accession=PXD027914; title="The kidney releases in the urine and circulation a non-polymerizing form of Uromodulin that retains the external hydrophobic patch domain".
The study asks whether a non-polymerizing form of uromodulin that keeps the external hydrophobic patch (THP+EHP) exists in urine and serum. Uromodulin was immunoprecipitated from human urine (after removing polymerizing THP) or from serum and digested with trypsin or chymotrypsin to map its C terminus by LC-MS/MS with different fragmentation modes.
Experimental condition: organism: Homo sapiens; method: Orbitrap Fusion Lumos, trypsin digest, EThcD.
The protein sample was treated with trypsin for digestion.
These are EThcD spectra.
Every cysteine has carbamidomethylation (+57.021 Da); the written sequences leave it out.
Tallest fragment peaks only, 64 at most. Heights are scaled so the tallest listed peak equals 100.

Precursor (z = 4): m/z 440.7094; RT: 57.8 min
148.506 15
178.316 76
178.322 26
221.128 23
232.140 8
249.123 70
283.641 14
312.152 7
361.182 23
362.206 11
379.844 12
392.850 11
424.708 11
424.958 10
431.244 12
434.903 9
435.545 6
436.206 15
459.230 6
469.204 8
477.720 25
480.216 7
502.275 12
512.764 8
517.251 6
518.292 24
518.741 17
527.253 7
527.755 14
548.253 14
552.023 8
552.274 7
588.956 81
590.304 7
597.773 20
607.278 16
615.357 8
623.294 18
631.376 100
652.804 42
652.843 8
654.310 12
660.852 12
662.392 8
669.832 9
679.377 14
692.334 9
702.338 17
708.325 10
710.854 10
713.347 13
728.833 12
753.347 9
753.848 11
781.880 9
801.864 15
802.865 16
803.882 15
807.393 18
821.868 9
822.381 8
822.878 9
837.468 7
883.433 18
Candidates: {"THNFHWNVTGPM(+15.99)FR": 0.99}
Mods: oxidation on M12
Calculated monoisotopic mass: 1758.8049 Da
Precursor error: +2.0 ppm
Intensity explained: 28%
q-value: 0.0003
Observed mass: 1758.808 Da
Residues the ladder does not order: N3-F4, W6-N7, P11-M12
Assigned peaks:
283.641: y4^2
312.152: y5^2
379.844: b9^3
424.708: prec-CH4SO^4
424.958: prec-CH4SO^4 iso1
436.206: prec-H2O^4
469.204: b7^2
477.720: c7^2
480.216: b12^3
502.275: y4-CH4SO
517.251: c4
518.741: b8^2
527.253: c8^2
548.253: z13^3
597.773: b10^2
607.278: z5
623.294: y5
654.310: c5
708.325: z6
753.347: z12^2
753.848: z12^2 iso1
801.864: c13^2
807.393: z7
821.868: z13^2